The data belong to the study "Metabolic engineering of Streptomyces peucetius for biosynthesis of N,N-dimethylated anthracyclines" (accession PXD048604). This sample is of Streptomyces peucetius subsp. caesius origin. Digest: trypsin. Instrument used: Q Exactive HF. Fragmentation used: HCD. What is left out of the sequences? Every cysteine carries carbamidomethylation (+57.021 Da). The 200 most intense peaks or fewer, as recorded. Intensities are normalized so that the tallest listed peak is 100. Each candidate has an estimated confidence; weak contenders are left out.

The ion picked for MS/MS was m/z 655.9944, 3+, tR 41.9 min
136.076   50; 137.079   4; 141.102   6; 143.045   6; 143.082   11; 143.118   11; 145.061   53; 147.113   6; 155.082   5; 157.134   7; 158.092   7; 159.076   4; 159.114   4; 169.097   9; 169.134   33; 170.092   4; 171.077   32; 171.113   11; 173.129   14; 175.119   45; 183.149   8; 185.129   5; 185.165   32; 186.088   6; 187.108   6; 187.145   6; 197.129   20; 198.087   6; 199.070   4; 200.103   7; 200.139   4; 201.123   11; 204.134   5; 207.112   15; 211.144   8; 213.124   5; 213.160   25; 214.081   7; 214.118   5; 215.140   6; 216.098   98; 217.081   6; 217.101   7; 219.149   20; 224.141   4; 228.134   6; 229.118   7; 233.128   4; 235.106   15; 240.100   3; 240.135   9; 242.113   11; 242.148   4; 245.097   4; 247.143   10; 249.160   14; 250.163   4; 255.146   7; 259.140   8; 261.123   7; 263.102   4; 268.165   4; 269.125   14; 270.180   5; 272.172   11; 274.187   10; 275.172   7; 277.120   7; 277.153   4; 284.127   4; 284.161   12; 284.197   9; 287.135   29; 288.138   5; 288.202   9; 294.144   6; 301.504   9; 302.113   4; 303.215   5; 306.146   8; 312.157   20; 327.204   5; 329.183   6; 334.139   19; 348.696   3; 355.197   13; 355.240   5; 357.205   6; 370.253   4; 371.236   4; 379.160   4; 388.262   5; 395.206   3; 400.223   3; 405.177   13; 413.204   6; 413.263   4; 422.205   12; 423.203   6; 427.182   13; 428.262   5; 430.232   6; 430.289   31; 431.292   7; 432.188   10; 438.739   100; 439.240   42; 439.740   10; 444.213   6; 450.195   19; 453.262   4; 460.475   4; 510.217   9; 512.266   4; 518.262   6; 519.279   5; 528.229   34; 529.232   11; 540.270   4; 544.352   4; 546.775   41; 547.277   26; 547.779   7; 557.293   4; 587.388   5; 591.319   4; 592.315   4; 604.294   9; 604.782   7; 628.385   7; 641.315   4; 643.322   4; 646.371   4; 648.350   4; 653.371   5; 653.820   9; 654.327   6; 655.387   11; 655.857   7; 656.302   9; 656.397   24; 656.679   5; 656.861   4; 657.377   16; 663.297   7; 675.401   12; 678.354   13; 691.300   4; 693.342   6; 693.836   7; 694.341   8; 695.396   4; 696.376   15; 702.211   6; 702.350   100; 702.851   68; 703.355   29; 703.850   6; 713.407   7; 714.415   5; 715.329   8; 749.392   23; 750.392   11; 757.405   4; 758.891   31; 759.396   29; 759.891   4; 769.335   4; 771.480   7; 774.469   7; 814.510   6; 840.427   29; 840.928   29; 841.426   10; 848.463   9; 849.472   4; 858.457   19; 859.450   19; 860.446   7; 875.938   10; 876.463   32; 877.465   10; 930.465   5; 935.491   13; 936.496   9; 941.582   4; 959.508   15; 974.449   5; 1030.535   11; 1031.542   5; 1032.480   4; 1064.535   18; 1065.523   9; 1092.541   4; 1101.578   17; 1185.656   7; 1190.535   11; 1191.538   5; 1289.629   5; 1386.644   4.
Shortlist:
1. SGAAYLPVDTDYPADRVR (prob. 0.99)
Elemental formula: C86H132N24O29; Theoretical neutral mass: 1964.9592 Da; Explained intensity: 60%; Bond coverage: 13 of 17; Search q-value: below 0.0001; Measured neutral mass: 1964.961 Da; Residues the ladder does not order: S1-G2, T10-D11, P13-D15
Fragment assignments:
| m/z | ion |
|---|---|
| 136.076 | Y immonium |
| 137.079 | Y immonium iso1 |
| 141.102 | int. PA-CO |
| 143.082 | int. AA |
| 145.061 | b2 |
| 158.092 | y1-NH3 |
| 169.097 | int. PA |
| 169.134 | int. PV-CO |
| 175.119 | y1 |
| 183.149 | int. LP-CO |
| 197.129 | int. PV |
| 198.087 | b3-H2O |
| 199.070 | int. DT-H2O |
| 200.103 | int. GAA |
| 207.112 | int. AY-CO |
| 211.144 | int. LP |
| 216.098 | b3 |
| 217.081 | int. DT |
| 217.101 | b3 iso1 |
| 233.128 | int. YP-CO |
| 235.106 | int. AY |
| 249.160 | int. YL-CO |
| 250.163 | int. YL-CO iso1 |
| 259.140 | a4 |
| 261.123 | int. YP |
| 269.125 | b4-H2O |
| 274.187 | y2 |
| 277.153 | int. YL |
| 287.135 | b4 |
| 288.138 | b4 iso1 |
| 306.146 | int. AAY |
| 312.157 | int. PVD |
| 348.696 | y6-NH3 2+ |
| 357.205 | y6 2+ |
| 413.204 | int. PVDT |
| 413.263 | y3-NH3 |
| 422.205 | a5 |
| 430.289 | y3 |
| 431.292 | y3 iso1 |
| 432.188 | b5-H2O |
| 438.739 | y7 2+ |
| 439.240 | y7 2+ iso1 |
| 439.740 | y7 2+ iso2 |
| 450.195 | b5 |
| 528.229 | int. PVDTD |
| 529.232 | int. PVDTD iso1 |
| 546.775 | y9 2+ |
| 547.277 | y9 2+ iso1 |
| 547.779 | y9 2+ iso2 |
| 604.294 | y10 2+ |
| 653.820 | y11 2+ |
| 654.327 | y11 2+ iso1 |
| 693.342 | y12-H2O 2+ |
| 693.836 | y12-NH3 2+ |
| 694.341 | y12-NH3 2+ iso1 |
| 695.396 | y6-H2O |
| 696.376 | y6-NH3 |
| 702.350 | y12 2+ |
| 702.851 | y12 2+ iso1 |
| 703.355 | y12 2+ iso2 |
| 703.850 | y12 2+ iso3 |
| 713.407 | y6 |
| 714.415 | y6 iso1 |
| 758.891 | y13 2+ |
| 759.396 | y13 2+ iso1 |
| 759.891 | y13 2+ iso2 |
| 840.427 | y14 2+ |
| 840.928 | y14 2+ iso1 |
| 841.426 | y14 2+ iso2 |
| 858.457 | y7-H2O |
| 859.450 | y7-NH3 |
| 860.446 | y7-NH3 iso1 |
| 875.938 | y15 2+ |
| 876.463 | y7 |
| 877.465 | y7 iso1 |
| 1092.541 | y9 |
| 1190.535 | y10-NH3 |
| 1191.538 | y10-NH3 iso1 |
Looks chimeric with: VFESVASYGVPR (2+), giving b2 247.143, y2 272.172, y4 428.262, y6 678.354, y7 749.392, y8 848.463, y9 935.491, y10 1064.535